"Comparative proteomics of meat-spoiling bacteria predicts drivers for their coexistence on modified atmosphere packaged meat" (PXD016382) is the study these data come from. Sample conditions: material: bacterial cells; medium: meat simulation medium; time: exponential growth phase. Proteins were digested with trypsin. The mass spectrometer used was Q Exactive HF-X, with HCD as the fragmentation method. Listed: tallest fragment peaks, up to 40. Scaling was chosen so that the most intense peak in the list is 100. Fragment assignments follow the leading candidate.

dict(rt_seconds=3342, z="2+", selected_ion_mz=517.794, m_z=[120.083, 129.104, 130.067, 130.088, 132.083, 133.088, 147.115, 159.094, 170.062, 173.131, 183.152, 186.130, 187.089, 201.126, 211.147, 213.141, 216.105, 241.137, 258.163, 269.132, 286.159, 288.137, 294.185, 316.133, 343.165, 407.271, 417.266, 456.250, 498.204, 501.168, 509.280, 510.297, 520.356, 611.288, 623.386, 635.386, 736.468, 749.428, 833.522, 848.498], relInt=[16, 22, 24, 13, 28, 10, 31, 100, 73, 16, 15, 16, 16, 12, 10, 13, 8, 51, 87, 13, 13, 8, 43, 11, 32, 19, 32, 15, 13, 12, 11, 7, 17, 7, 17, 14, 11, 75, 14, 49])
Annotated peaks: 159.094 is immonium W, 258.163 is a2, 749.428 is y6, 848.498 is y7, 294.185 is y2, 343.165 is internal-NDL, 147.115 is y1, 129.104 is y1-H2O, 407.271 is y3, 520.356 is y4, 120.083 is immonium F, 456.250 is internal-NDLL, 635.386 is y5, 130.088 is y1-NH3, 498.204 is b4-NH3, 286.159 is b2, 509.280 is parent-NH3++, 611.288 is b5-NH3
Interpretation: WVNDLLFK (near certain)
Mods: none | Share of listed intensity explained: 58% | Bond coverage: 7 of 7 | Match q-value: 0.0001 | Precursor neutral mass: 1033.573 Da
Apparently also in the isolation window: LSPLLSIYK (2+), giving 201.126 is b2, 510.297 is y4, 623.386 is y5, 736.468 is y6, 833.522 is y7